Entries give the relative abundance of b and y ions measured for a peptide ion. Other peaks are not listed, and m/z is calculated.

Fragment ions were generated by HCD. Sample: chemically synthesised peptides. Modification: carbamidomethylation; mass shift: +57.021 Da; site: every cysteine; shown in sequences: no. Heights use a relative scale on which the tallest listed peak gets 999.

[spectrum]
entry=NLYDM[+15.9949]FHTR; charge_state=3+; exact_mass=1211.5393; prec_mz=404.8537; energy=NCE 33
175.119/312 y1
207.116/187 y3²⁺
228.134/100 b2
276.167/706 y2
280.651/172 y4²⁺
354.168/350 y5²⁺
391.198/19 b3
411.682/930 y6²⁺
413.226/999 y3
493.213/292 y7²⁺
549.755/21 y8²⁺
560.294/999 y4
707.329/189 y5
822.356/303 y6
985.420/27 y7

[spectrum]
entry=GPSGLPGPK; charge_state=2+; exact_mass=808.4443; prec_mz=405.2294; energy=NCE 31
147.113/73 y1
155.081/380 b2
242.114/75 b3
244.166/119 y2
299.135/12 b4
301.187/80 y3
376.719/391 y8²⁺
398.240/809 y4
412.219/25 b5
509.272/14 b6
511.324/47 y5
566.293/12 b7
568.345/312 y6
655.377/999 y7
752.430/11 y8

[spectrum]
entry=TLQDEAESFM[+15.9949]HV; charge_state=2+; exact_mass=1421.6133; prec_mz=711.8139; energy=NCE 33
215.139/579 b2
255.145/999 y2
343.198/113 b3
402.181/396 y3
458.225/107 b4
549.249/169 y4
636.281/696 y5
765.324/349 y6
836.361/443 y7
965.403/301 y8
1080.430/614 y9
1208.489/263 y10

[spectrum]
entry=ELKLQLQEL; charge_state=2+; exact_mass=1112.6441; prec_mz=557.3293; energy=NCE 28
132.102/365 y1
243.134/999 b2
261.145/170 y2
306.689/7 b5²⁺
363.231/29 b6²⁺
389.203/100 y3
427.261/36 b7²⁺
436.266/20 y7²⁺
484.313/78 b4
491.782/51 b8²⁺
502.287/60 y4
612.372/188 b5
630.346/18 y5
725.456/188 b6
743.430/19 y6
853.514/204 b7
871.525/187 y7
982.557/102 b8
984.609/13 y8

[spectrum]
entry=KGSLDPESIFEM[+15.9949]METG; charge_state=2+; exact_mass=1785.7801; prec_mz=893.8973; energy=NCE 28
177.087/267 y2
306.130/145 y3
386.240/166 b4
437.170/92 y4
501.267/728 b5
537.777/99 b10²⁺
584.205/112 y5
602.298/574 b11²⁺
675.816/999 b12²⁺
727.362/172 b7
741.336/232 b13²⁺
805.857/180 b14²⁺
814.394/183 b8
856.381/354 b15²⁺
860.316/117 y7
927.478/991 b9
1074.547/428 b10
1203.589/426 b11
1350.625/256 b12

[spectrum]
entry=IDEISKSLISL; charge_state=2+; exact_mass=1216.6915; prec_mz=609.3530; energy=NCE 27
132.102/177 y1
219.134/999 y2
229.118/392 b2
332.218/59 y3
358.161/421 b3
443.748/22 b8²⁺
445.302/6 y4
471.245/107 b4
495.298/14 y9²⁺
500.290/29 b9²⁺
532.334/11 y5
543.806/83 b10²⁺
552.811/6 y10²⁺
558.277/46 b5
660.429/81 y6
686.372/33 b6
747.461/479 y7
773.404/81 b7
860.545/197 y8
886.488/335 b8
989.588/275 y9
999.572/531 b9
1086.604/100 b10
1104.615/211 y10

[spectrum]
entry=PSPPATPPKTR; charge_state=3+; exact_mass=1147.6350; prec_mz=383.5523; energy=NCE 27
175.119/43 y1
185.092/291 b2
251.161/49 y4²⁺
276.167/34 y2
282.145/24 b3
299.687/442 y5²⁺
350.211/46 y6²⁺
379.198/25 b4
385.730/18 y7²⁺
404.262/55 y3
434.256/555 y8²⁺
450.235/137 b5
482.782/999 y9²⁺
501.314/510 y4
526.298/92 y10²⁺
551.282/85 b6
598.367/515 y5
699.415/93 y6
770.452/104 y7
867.505/342 y8

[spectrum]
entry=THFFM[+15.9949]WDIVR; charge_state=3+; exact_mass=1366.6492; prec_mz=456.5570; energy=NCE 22
175.119/86 y1
194.139/36 y3²⁺
239.114/140 b2
251.653/30 y4²⁺
267.129/5 b4²⁺
274.187/341 y2
340.647/248 b5²⁺
344.692/111 y5²⁺
386.182/113 b3
387.271/919 y3
418.210/74 y6²⁺
433.686/158 b6²⁺
491.200/234 b7²⁺
502.298/999 y4
533.251/592 b4
547.742/15 b8²⁺
565.279/35 y8²⁺
680.286/828 b5
688.378/726 y5
835.413/17 y6
866.365/65 b6
981.392/128 b7
1094.476/7 b8

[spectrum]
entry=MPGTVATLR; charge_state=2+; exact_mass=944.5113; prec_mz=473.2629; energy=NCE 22
175.119/14 y1
229.101/69 b2
280.182/6 y5²⁺
286.122/22 b3
288.203/6 y2
330.706/2 y6²⁺
359.216/5 y7²⁺
387.170/45 b4
389.251/26 y3
407.743/999 y8²⁺
460.288/107 y4
486.238/31 b5
557.275/8 b6
559.356/93 y5
658.323/3 b7
660.404/37 y6
717.425/213 y7
771.407/3 b8
814.478/256 y8

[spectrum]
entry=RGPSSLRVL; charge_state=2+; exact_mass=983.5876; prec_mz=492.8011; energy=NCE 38
132.102/140 y1
214.130/75 b2
231.170/158 y2
377.720/999 b7²⁺
386.240/90 y7²⁺
387.271/41 y3
398.215/132 b4
427.254/115 b8²⁺
485.247/630 b5
500.355/62 y4
587.388/97 y5
598.331/493 b6
674.420/207 y6
771.472/519 y7
828.494/766 y8

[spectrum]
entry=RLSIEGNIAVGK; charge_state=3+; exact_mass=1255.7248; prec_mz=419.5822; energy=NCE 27
147.113/407 y1
204.134/503 y2
244.166/93 y5²⁺
270.192/108 b2
303.203/409 y3
357.224/613 b3
374.240/803 y4
442.253/74 b8²⁺
470.309/999 b4
487.324/224 y5
550.819/54 y11²⁺
599.351/371 b5
601.367/85 y6
656.373/249 b6
658.388/372 y7
770.416/781 b7
787.431/151 y8
883.500/47 b8

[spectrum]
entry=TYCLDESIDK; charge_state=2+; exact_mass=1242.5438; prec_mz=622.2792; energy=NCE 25
147.113/21 y1
262.140/54 y2
265.118/306 b2
375.224/17 y3
425.149/111 b3
462.256/52 y4
490.224/258 y8²⁺
538.233/12 b4
571.755/118 y9²⁺
591.298/58 y5
653.260/11 b5
706.325/228 y6
782.303/5 b6
819.409/327 y7
869.335/3 b7
979.440/999 y8
982.419/2 b8
1097.446/4 b9
1142.503/25 y9